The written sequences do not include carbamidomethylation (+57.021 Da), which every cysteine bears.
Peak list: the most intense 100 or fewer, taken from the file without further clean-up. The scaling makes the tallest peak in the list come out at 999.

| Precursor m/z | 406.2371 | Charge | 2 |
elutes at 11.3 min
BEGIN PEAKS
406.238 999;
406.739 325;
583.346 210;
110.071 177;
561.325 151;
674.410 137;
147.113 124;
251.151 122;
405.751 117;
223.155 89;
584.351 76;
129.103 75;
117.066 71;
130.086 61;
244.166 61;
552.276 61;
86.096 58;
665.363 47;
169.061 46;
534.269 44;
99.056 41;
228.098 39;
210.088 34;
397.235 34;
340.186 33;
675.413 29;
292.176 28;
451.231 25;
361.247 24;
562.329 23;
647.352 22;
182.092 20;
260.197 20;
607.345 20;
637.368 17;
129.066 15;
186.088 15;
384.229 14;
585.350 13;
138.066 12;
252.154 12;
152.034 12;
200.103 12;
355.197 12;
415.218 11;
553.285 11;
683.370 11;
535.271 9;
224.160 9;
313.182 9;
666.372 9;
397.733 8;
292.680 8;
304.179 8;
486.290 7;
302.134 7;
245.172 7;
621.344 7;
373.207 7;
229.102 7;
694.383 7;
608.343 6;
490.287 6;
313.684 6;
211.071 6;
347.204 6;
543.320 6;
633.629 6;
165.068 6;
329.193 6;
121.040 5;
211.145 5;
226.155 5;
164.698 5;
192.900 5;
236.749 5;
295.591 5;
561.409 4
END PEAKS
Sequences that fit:
  HLAETLK | 0.99
Modified residues: none | Chemical formula: C36H62N10O11 | Monoisotopic mass: 810.4600 Da | Precursor mass error: -0.4 ppm | Bonds covered: 6 of 6 | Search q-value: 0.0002 | Source protein: Prospero homeobox protein 1 (Prox1, P48437) | Protein's organism: Mus musculus
Assigned peaks: Imm-L/I (86.096); Imm-H (110.071); y1-18 (129.103); y1-17 (130.086); y1 (147.113); a2 (223.155); a2 13C (224.160); b2 (251.151); b2 13C (252.154); y2 (260.197); int AET (302.134); b3-18 (304.179); y6-17(2+) (329.193); y3 (361.247); precursor-18(2+) (397.235); precursor-18(2+) 13C (397.733); precursor(2+) (406.238); precursor(2+) 13C (406.739); int LAET (415.218); b4 (451.231); y4 (490.287); b5-18 (534.269); b5-18 13C (535.271); y5-18 (543.320); b5 (552.276); b5 13C (553.285); y5 (561.325); y5 13C (562.329); a6 (637.368); b6-18 (647.352); b6 (665.363); b6 13C (666.372); y6 (674.410); y6 13C (675.413)

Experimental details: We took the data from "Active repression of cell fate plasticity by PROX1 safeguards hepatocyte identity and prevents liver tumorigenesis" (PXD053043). Taxonomy: Mus musculus. The study asks whether lineage-specific repressors such as PROX1 actively suppress alternative cell fates to safeguard hepatocyte identity and prevent liver cancer. For the proteomics part, PROX1 was immunoprecipitated from nuclear lysates of mouse liver and hippocampus, with control IgG pull-downs, to identify PROX1 interaction partners. The sample: strain: C57BL/6N; extract: nuclear lysate immunoprecipitation. Protease used: trypsin. Instrument: Orbitrap Exploris 480 (fragmentation by HCD).